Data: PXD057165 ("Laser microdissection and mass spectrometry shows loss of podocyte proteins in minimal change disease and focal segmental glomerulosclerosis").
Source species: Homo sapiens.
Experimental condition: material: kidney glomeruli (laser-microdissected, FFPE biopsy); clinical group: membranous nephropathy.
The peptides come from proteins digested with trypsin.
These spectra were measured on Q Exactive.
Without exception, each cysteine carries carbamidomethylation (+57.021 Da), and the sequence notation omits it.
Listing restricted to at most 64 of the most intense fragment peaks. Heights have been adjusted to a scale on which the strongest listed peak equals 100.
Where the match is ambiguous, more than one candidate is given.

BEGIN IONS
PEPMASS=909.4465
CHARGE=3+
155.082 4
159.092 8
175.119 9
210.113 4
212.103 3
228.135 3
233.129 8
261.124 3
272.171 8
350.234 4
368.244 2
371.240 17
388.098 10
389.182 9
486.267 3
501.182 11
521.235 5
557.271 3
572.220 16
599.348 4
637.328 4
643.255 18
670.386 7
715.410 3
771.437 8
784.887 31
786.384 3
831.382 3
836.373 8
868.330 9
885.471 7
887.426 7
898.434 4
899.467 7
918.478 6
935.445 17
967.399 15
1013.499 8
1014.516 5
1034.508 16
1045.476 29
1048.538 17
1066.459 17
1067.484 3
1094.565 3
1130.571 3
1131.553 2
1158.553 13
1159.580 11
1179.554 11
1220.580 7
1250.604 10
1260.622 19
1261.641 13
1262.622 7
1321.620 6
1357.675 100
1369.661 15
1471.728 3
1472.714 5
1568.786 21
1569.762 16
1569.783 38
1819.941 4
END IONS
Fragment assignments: 175.119 (y1+); 272.171 (y2+); 371.240 (y3+); 486.267 (y4+); 599.348 (y5+); 670.386 (y6+); 771.437 (y7+); 885.471 (y8+); 1048.538 (y9+); 1260.622 (y11+); 1357.675 (y12+); 1471.728 (y14+); 1568.786 (y15+); 784.887 (y15++); 637.328 (b6+); 898.434 (b8+); 1045.476 (b9+); 1158.553 (b10+); 1369.661 (b13+); 1094.565 (b10-CH4SO+); 831.382 (b16-NH3++); 1130.571 (a10+); 155.082 (internal PG); 212.103 (internal PGG); 261.124 (internal M[+15.9949]L); 521.235 (internal PGGPPD); 1569.783 (y15+ M+1)
Proposed peptide: GTN[+0.9840]HLLFNM[+15.9949]LPGGPPDYNTALDVPR (0.85) / something else (0.15)
Mods: deamidation on N3 and oxidation on M9 | Formula: C121H184N32O38S | Precursor mass error: +0.2 ppm | Matched intensity: 55% | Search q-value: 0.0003 | Protein match: Exostosin-2 (EXT2, Q93063) | Location: 183-207 | Precursor neutral mass: 2725.318 Da | Stretches of unproven order: G1-L6, F7-N8, P15-D16